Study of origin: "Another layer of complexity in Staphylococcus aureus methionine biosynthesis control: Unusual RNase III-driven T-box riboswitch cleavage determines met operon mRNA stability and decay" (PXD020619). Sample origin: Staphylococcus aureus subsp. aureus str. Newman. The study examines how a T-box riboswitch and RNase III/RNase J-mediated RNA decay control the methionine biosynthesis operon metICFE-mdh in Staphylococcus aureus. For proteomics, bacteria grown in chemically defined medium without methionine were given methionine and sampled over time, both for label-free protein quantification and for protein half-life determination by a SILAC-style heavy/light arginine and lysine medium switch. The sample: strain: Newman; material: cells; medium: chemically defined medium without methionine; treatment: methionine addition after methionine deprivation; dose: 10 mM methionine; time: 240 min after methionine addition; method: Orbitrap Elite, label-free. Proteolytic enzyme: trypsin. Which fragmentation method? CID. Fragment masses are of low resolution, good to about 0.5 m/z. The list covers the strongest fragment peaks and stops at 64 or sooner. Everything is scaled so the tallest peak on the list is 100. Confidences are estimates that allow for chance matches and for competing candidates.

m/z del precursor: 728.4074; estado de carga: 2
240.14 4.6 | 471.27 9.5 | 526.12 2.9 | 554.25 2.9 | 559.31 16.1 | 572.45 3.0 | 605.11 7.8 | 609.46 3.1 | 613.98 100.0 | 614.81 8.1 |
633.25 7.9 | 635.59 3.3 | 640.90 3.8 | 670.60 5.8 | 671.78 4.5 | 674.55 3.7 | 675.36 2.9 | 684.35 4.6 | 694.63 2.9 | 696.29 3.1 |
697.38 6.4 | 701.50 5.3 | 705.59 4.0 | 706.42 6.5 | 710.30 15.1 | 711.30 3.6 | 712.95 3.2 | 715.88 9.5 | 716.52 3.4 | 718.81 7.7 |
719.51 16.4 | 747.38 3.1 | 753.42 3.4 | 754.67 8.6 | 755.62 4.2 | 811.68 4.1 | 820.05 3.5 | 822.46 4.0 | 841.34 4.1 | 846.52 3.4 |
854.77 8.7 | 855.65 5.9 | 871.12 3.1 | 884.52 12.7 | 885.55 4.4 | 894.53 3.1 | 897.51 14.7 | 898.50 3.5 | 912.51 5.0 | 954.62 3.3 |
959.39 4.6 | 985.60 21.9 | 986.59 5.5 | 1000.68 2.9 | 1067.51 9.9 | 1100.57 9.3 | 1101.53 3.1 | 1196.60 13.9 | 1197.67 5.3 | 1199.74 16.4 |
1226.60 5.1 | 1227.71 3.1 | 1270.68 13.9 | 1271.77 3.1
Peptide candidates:
#1 (cam)-KAVDTPIDGIEKL - toss-up
#2 K(cam)AVDTPIDGIEKL - long shot
Protein match: Uncharacterized protein (NWMN_0115, A0A0H3K6D1); Location: 158-170; Taxon: Staphylococcus aureus
Labelled peaks, assuming the first:
mz,ion
240.14,b2-NH3
471.27,b4
554.25,b5-H2O
559.31,y5
572.45,b5
719.51,prec-H2O++
884.52,y8
885.55,y8 isotope
897.51,b8
898.50,b8 isotope
954.62,b9
985.60,y9
986.59,y9 isotope
1067.51,b10
1100.57,y10
1101.53,y10 isotope
1196.60,b11
1197.67,b11 isotope
1199.74,y11
1270.68,y12
1271.77,y12 isotope